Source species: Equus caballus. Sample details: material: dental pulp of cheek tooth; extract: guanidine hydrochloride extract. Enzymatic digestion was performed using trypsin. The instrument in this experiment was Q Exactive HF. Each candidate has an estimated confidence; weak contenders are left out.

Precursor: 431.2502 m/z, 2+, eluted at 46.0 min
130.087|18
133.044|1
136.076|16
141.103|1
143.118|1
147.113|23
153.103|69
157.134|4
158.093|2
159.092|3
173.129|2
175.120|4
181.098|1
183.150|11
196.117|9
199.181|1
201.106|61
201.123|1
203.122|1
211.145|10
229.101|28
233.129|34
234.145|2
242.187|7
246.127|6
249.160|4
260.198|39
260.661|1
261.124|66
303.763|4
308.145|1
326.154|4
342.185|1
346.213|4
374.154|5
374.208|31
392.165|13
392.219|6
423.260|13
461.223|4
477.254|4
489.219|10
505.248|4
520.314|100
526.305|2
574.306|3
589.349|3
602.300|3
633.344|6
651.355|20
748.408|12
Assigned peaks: 520.314 is y4, 260.198 is y2, 374.208 is int PYL, 147.113 is y1, 651.355 is y5, 130.087 is y1-NH3, 136.076 is imm(Y), 392.165 is int MPY, 423.260 is y3, 748.408 is y6, 183.150 is a2, 489.219 is int PMPY, 211.145 is b2, 242.187 is y2-H2O, 326.154 is int PMP, 505.248 is int MPYL, 602.300 is b5, 574.306 is a5, 342.185 is b3, 260.661 is y4²⁺
Candidate: LPMPYLK
Match confidence: 99%
Formula: C42H68N8O9S | Calculated mass: 860.4830 Da | Mass error: +3.3 ppm | Intensity explained: 50% | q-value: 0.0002 | Neutral mass: 860.486 Da | Order not fixed by the main ion series: none